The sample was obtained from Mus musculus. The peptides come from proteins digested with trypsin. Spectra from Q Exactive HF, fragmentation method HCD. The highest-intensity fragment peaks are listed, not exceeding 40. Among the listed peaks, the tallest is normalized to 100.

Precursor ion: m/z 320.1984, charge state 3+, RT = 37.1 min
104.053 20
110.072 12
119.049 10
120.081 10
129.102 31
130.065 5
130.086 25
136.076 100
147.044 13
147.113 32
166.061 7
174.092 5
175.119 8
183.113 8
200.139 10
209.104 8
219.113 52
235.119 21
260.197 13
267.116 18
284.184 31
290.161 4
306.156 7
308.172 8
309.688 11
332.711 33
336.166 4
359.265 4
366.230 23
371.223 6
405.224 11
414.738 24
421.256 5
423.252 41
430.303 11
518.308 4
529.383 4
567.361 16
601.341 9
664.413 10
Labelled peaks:
y1 +R	175.119
y5(2+)	309.688
y6(2+) +L	366.230
y7(2+) +N	423.252
y5-17	601.341
y7-17(2+)	414.738
a2	200.139
Suggested sequence: LNLSSRIR 0.99
Modifications: none
Molecular formula: C40H75N15O12
Calculated monoisotopic mass: 957.5720 Da
Precursor error: +1.5 ppm
Share of listed intensity explained: 19%
Backbone bonds with an ion: 4 of 7
Organism: Mus musculus
Measured neutral mass: 957.573 Da
Order taken from the database: S4-I7
Further peaks fit a co-eluting peptide: YMPHAVLK (3+), giving y1 147.113, y2 260.197, y3 359.265, y4 430.303, y5 567.361, y6 664.413